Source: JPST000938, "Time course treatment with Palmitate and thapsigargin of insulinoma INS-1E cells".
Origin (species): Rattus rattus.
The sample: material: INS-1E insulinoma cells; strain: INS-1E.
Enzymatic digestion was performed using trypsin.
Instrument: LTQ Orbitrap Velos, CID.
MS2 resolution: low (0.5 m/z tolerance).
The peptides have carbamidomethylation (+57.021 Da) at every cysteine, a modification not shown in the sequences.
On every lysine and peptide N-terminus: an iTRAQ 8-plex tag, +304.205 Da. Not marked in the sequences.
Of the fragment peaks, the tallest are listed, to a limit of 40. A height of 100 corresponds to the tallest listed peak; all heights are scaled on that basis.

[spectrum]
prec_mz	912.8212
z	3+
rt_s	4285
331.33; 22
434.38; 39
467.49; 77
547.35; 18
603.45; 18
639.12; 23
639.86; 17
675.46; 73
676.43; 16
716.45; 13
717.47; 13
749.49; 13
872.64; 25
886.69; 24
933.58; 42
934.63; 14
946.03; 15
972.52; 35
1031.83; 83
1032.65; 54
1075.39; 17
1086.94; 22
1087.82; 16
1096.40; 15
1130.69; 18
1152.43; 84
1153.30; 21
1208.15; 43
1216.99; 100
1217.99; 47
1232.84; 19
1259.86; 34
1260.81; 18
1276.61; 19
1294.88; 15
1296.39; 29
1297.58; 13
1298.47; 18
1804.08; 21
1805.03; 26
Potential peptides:
1. ELQPSIIFIDEVDSLLCERR	very likely, 90%
Mods: only the fixed ones
Error: -1.9 ppm
Explained intensity: 52%
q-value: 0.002
Observed mass: 2735.442 Da
Stretches of unproven order: P4-I6, I7-F8, I9-D10, E11-D13, L15-E18
Ion assignments: y2 at 331.33, b1 at 434.38, y7(2+) at 467.49, b2 at 547.35, y10(2+) at 639.12, b3 at 675.46, b3 iso1 at 676.43, y5-NH3 at 716.45, y7 at 933.58, y7 iso1 at 934.63, b14(2+) at 946.03, b6 at 972.52, y17(2+) at 1031.83, y19(2+) at 1152.43, b8 at 1232.84, y10 at 1276.61, b13 at 1804.08, b13 iso1 at 1805.03